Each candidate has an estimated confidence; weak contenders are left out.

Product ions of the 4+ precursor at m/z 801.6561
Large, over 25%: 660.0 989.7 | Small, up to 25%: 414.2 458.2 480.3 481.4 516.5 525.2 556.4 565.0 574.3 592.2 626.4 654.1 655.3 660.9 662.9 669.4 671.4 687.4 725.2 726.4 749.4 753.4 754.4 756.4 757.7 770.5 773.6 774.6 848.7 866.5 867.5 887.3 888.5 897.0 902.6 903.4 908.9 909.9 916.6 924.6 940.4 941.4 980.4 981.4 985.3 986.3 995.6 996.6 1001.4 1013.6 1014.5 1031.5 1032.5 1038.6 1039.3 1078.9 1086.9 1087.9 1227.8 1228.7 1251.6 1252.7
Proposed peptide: [+42.0106]-SSQLKSTWAPVPSTKPSQPC[+57.0215]KIGTDFKGE (90%)
Monoisotopic mass: 3202.5969 Da | Share of listed intensity explained: 20% | Cleavages seen: 6 of 28 | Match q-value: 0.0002 | Protein's organism: Schizosaccharomyces pombe | Precursor neutral mass: 3202.595 Da
Fragment annotation:
  480.3 y4
  626.4 y11 2+
  660.0 y18 3+
  753.4 y7
  866.5 y8
  867.5 y8 iso1
  1013.6 b9-H2O
  1014.5 b9-H2O iso1
  1031.5 b9
  1032.5 b9 iso1
  1227.8 b11
  1228.7 b11 iso1
  1251.6 y11
  1252.7 y11 iso1

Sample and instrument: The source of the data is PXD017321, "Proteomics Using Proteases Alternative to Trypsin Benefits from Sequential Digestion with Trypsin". The biological source of the sample is Schizosaccharomyces pombe OY26. The study compares proteases alternative to trypsin (elastase, AspN, GluC, chymotrypsin, proteinase K), alone or in sequential digestion with trypsin, for protein identification and sequence coverage in fission yeast whole cell lysates. The runs deposited here are replicate digests of one lysate with AspN or GluC. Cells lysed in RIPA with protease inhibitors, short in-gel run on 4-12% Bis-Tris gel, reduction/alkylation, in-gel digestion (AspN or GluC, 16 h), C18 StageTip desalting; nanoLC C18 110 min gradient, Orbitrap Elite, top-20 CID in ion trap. The sample: strain: oy26; material: whole cell lysate; extract: in-gel digest with GluC. Cleavage enzyme: Glu-C. The mass spectrometer used was LTQ Orbitrap Elite, with CID as the fragmentation method. The fragment scans are low resolution (about ±0.5 m/z).